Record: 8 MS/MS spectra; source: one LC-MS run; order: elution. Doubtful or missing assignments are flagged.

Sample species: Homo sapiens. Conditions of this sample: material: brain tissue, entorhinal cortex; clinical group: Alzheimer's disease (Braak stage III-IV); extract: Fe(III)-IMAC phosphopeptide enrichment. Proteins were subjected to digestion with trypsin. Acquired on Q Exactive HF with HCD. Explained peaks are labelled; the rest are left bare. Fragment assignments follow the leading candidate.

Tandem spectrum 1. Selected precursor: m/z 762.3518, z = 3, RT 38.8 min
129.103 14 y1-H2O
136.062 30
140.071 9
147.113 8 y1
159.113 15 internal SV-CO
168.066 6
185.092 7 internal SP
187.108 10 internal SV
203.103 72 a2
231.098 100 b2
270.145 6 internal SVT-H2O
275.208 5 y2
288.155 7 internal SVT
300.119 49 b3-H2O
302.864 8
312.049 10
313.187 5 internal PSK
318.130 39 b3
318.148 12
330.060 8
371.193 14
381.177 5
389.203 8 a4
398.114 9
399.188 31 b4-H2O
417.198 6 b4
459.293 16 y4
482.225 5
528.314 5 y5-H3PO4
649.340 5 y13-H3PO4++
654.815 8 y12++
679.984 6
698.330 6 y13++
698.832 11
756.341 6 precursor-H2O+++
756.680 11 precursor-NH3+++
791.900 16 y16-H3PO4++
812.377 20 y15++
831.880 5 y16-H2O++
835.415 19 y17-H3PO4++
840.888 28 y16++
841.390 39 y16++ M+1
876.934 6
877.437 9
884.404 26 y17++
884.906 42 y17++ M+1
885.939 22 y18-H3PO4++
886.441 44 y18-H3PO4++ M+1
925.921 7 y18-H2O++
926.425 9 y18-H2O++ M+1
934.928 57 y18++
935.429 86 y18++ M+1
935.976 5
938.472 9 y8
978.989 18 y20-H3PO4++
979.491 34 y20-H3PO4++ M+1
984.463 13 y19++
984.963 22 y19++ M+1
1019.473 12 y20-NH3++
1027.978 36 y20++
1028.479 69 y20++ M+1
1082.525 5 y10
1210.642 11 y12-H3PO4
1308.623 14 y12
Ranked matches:
#1 TESVTSGPMSPEGSPSKS[Phospho]PSKK (prob. 0.95)
Intensity explained: 88%
Bond coverage: 13 of 21

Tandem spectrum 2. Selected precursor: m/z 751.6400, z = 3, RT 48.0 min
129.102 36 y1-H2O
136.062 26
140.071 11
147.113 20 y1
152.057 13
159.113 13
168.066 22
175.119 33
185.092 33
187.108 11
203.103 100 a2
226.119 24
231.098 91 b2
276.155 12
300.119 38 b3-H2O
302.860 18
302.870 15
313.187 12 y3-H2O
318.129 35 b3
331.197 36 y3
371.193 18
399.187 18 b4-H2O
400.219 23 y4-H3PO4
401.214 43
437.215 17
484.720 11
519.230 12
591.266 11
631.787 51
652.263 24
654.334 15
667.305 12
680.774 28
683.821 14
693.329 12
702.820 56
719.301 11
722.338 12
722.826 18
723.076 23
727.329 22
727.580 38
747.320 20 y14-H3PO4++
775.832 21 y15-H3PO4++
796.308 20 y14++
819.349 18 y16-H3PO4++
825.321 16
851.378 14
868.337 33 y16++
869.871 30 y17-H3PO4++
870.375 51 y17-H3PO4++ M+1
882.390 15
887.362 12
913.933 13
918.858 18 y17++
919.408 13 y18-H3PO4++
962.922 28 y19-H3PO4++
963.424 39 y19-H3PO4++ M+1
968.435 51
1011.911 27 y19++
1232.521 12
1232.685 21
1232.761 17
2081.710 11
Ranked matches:
#1 TESVTSGPM[Oxidation]SPEGS[Phospho]PSKS[Phospho]PSK (prob. 0.45)
#2 TESVTSGPM[Oxidation]S[Phospho]PEGSPSKS[Phospho]PSK (prob. 0.20)
#3 TESVTSGPM[Oxidation]SPEGSPS[Phospho]KS[Phospho]PSK (prob. 0.10)
#4 TESVTSGPM[Oxidation]S[Phospho]PEGS[Phospho]PSKSPSK (prob. 0.05)
#5 something else (prob. 0.20)
Positional isomers that this scan does not fully resolve.

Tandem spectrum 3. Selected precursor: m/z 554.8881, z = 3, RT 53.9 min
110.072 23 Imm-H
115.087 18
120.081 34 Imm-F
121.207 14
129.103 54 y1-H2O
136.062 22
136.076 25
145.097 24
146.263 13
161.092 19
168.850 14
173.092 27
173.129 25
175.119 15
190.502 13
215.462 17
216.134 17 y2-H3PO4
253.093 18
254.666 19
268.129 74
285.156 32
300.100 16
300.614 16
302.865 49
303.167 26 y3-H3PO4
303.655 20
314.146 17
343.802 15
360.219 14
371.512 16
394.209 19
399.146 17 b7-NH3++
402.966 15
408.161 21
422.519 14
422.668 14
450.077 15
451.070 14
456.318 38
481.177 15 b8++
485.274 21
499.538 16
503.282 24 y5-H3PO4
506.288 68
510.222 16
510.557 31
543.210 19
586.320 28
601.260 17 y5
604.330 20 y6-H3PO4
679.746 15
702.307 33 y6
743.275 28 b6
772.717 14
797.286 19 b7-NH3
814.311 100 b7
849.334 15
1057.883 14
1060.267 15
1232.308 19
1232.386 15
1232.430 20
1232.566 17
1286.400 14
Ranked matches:
#1 DNDHFNAM[Oxidation]TSLSS[Phospho]K (prob. 0.70)
#2 DNDHFNAM[Oxidation]TSLS[Phospho]SK (prob. 0.20)
Positional isomers that this scan does not fully resolve.

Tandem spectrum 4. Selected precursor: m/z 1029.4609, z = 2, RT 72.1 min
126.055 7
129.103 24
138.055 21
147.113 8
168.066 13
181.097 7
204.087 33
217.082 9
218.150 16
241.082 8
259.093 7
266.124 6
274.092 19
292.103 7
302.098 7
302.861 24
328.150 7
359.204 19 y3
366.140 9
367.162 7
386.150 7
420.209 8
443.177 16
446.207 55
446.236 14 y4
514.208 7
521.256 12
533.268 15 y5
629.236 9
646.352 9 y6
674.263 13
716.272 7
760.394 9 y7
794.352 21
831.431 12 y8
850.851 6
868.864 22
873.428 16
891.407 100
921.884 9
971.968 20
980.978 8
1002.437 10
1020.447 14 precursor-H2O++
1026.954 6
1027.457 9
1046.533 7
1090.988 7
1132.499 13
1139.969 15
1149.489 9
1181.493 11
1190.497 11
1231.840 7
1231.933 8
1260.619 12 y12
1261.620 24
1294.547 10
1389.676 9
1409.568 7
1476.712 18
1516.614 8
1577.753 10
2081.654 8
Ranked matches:
#1 QSSVT[Phospho]SQSQDVANLSSPSR (prob. 0.40)
#2 QSSVTS[Phospho]QSQDVANLSSPSR (prob. 0.20)
#3 QSS[Phospho]VTSQSQDVANLSSPSR (prob. 0.20)
#4 QS[Phospho]SVTSQSQDVANLSSPSR (prob. 0.10)
Positional isomers that this scan does not fully resolve.

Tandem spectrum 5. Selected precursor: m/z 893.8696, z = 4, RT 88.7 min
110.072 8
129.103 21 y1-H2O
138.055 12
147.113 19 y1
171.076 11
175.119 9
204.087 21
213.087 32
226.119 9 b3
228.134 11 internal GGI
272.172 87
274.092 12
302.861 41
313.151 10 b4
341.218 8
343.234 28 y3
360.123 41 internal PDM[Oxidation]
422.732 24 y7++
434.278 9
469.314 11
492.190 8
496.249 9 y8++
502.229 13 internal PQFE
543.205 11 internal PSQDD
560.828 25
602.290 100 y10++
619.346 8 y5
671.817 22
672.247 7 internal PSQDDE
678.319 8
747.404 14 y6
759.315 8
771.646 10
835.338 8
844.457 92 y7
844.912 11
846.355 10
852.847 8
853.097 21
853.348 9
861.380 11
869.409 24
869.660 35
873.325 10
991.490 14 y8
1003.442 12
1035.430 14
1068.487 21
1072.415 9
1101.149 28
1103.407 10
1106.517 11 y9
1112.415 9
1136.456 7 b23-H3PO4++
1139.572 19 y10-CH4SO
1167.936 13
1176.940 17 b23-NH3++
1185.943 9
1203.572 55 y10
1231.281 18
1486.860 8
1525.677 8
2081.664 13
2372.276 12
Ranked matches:
#1 GAPSQDDES[Phospho]GGIEDSPDRGAC[Carbamidomethyl]STPDM[Oxidation]PQFEPVK (prob. 0.40)
#2 GAPSQDDESGGIEDS[Phospho]PDRGAC[Carbamidomethyl]STPDM[Oxidation]PQFEPVK (prob. 0.40)
#3 something else (prob. 0.20)
Positional isomers that this scan does not fully resolve.

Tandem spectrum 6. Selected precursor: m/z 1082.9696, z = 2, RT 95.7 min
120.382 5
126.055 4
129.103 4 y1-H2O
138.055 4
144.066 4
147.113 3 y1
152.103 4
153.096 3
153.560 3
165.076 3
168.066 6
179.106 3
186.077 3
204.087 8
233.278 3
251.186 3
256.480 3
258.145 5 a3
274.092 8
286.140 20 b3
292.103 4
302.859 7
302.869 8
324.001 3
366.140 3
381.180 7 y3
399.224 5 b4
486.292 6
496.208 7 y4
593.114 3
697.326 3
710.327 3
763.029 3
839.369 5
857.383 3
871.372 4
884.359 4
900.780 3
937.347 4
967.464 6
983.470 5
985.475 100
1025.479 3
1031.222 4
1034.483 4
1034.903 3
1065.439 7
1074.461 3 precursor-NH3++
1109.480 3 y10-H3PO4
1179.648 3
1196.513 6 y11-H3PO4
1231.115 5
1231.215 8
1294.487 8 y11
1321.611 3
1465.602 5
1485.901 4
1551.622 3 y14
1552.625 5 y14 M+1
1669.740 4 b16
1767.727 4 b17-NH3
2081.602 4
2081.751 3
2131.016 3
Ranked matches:
#1 GDIISQSGLSNSTES[Phospho]LDSM[Oxidation]K (prob. 0.45)
#2 GDIISQSGLSNS[Phospho]TESLDSM[Oxidation]K (prob. 0.20)
#3 GDIISQSGLSNST[Phospho]ESLDSM[Oxidation]K (prob. 0.15)
#4 something else (prob. 0.20)
Positional isomers that this scan does not fully resolve.

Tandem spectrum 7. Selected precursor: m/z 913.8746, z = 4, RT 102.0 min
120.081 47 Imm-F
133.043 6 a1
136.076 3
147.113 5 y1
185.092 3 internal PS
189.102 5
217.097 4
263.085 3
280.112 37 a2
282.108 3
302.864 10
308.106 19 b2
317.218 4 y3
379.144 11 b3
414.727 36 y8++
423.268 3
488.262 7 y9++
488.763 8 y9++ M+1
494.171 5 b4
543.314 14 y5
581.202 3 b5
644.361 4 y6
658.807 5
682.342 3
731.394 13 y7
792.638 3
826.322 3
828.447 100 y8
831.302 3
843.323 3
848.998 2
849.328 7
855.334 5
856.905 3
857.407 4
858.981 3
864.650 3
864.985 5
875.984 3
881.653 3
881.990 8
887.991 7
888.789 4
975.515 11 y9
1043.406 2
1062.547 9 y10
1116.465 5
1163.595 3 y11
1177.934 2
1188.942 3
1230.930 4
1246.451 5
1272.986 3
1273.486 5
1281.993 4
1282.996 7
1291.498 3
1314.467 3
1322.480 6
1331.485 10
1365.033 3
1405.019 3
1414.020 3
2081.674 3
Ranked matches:
#1 C[Carbamidomethyl]FADSLEQTNHEKDSES[Phospho]SNDDTSFPSTPEGIK (prob. 0.25)
#2 C[Carbamidomethyl]FADSLEQTNHEKDS[Phospho]ESSNDDTSFPSTPEGIK (prob. 0.25)
#3 C[Carbamidomethyl]FADSLEQTNHEKDSESS[Phospho]NDDTSFPSTPEGIK (prob. 0.25)
#4 C[Carbamidomethyl]FADSLEQT[Phospho]NHEKDSESSNDDTSFPSTPEGIK (prob. 0.15)
#5 something else (prob. 0.10)
Positional isomers that this scan does not fully resolve.

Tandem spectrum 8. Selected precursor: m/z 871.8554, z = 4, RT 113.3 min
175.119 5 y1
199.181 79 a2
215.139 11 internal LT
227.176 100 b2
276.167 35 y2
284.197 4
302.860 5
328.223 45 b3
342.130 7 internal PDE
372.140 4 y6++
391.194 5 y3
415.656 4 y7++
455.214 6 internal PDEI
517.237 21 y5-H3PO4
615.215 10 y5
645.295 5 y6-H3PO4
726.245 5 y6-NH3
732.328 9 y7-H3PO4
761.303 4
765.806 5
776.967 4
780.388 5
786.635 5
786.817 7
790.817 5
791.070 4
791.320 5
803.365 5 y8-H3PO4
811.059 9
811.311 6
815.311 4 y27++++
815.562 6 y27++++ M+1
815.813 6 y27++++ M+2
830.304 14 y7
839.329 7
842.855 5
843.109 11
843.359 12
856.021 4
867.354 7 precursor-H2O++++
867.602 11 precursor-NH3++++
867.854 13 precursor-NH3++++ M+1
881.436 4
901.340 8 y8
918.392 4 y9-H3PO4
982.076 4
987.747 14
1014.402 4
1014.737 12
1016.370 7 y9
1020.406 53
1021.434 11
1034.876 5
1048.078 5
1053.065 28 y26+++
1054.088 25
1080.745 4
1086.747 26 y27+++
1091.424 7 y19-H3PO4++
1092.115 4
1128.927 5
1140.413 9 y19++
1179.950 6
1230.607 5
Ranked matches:
#1 LLTPDEIKQS[Phospho]PDEFC[Carbamidomethyl]HSDFEDASQGS[Phospho]DTR (prob. 0.85)
#2 something else (prob. 0.15)
Intensity explained: 65%
Bond coverage: 11 of 28